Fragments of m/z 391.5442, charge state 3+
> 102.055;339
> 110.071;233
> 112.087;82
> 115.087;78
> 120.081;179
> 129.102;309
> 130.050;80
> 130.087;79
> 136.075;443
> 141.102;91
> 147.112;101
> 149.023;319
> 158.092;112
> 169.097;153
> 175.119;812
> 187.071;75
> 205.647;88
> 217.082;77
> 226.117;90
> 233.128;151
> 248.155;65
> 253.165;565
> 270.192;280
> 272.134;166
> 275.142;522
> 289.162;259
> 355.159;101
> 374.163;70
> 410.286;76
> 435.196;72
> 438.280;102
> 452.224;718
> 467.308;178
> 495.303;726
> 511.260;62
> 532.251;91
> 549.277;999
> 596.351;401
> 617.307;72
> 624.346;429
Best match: LRPAGEPYNR
Posterior probability: 0.99
Competing matches: none
Modified residues: none; Monoisotopic mass: 1171.6098 Da; Mass error: +0.8 ppm; Intensity explained: 81%; Taxon: Homo sapiens; Measured neutral mass: 1171.611 Da; Residues whose order the peaks leave open: L1-R2, P3-A4
What each peak is:
102.055: immonium E
112.087: immonium R-NH3
136.075: immonium Y
141.102: internal-PA-CO
158.092: y(1)-NH3
169.097: internal-PA
175.119: y(1)
187.071: internal-GE
226.117: internal-PAG
248.155: b(5)++
253.165: b(2)-NH3
270.192: b(2)
272.134: y(2)-NH3
275.142: y(4)++
289.162: y(2)
355.159: internal-PAGE
410.286: a(4)
435.196: y(3)-NH3
438.280: b(4)
452.224: y(3)
467.308: a(5)
495.303: b(5)
532.251: y(4)-NH3
549.277: y(4)
596.351: a(6)
624.346: b(6)

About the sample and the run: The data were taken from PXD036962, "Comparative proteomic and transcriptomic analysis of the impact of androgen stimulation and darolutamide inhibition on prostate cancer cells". Taxonomy: Homo sapiens. Experimental condition: strain: VCaP; material: prostate cancer cell line. Protein digestion was performed with trypsin. How were the spectra acquired? On Q Exactive Plus, using HCD.